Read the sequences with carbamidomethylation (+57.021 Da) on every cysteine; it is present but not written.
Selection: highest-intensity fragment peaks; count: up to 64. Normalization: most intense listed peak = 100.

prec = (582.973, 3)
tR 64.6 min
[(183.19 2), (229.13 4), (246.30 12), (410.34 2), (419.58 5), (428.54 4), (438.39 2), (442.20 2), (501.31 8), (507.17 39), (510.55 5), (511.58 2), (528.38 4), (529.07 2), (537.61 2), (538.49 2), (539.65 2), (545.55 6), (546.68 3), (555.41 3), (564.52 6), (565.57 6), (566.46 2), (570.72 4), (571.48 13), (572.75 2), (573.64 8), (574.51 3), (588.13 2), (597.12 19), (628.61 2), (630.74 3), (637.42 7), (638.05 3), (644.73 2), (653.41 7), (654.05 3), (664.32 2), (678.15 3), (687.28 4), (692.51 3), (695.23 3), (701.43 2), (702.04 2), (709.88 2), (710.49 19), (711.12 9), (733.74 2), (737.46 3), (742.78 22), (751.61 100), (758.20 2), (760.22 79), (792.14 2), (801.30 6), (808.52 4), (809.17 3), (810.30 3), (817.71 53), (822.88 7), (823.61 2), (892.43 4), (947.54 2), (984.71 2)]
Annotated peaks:
246.30: y2 +VK
428.54: y7²⁺
597.12: y10²⁺ +HAE
653.41: y11²⁺ +I
710.49: y12²⁺ +N
760.22: y13²⁺ +V
507.17: y13³⁺
817.71: y14²⁺ +D
555.41: b5
692.51: b6 +H
892.43: b8 +AE
751.61: b13²⁺
501.31: b13³⁺ or y13-H2O³⁺
742.78: b13-H2O²⁺ or b13-NH3²⁺
Putative peptide: IDVNIHAEEHTIEVK
Probability correct: 99%
Modified residues: none | Matched intensity: 68% | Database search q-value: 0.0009 | Protein: DNA topoisomerase 2 (TOP2, P06786) | Position in protein: 84-98 | Taxon: Saccharomyces cerevisiae | Precursor neutral mass: 1745.897 Da | Order not fixed by the main ion series: A7-E8, E9-E13, V14-K15

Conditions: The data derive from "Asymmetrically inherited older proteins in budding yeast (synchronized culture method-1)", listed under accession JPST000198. Biological source: Saccharomyces cerevisiae. Sample details: material: mother cells; treatment: alpha-factor synchronization; time: one cell cycle after G1 release; fraction: fraction 5. The sample was digested using trypsin. The measurements were made on LTQ Orbitrap. MS2 resolution: low (0.5 m/z tolerance).